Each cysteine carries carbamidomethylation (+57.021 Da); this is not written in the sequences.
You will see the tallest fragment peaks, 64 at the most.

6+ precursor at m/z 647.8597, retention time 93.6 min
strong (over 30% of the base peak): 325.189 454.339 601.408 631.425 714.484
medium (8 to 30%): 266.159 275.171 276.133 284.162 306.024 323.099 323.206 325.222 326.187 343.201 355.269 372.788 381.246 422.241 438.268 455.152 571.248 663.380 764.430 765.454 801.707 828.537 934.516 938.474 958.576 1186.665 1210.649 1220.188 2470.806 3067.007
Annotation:
| m/z | ion |
|---|---|
| 275.171 | y2 +QK |
| 422.241 | y3 +F |
| 663.380 | y5 +QI |
| 764.430 | y6 +T |
| 1210.649 | y10 |
| 355.269 | b3 +KLI |
| 454.339 | b4 +V |
| 601.408 | b5 +F |
| 714.484 | b6 +L |
| 828.537 | b7 +N |
| 266.159 | internal HK |
| 276.133 | internal FQ |
| 325.189 | internal PVQ |
| 343.201 | internal QLT |
| 438.268 | internal PVQL |
| 326.187 | internal PVQ isotope |
Plausible peptides:
  KLIVFLNENNVPVQLTSISAPEHKFEGLTQIFQK [90%]
Mods: none
Calculated monoisotopic mass: 3881.1091 Da
Error: +1.4 ppm
From protein: Bacterial non-heme ferritin (ftnA, P52093)
Residues: 56-89
Species: Helicobacter pylori
Observed mass: 3881.115 Da

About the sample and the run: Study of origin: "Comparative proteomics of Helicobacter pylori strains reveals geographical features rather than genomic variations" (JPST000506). Experimental condition: organism: Helicobacter pylori. Peptides were produced with trypsin as the protease.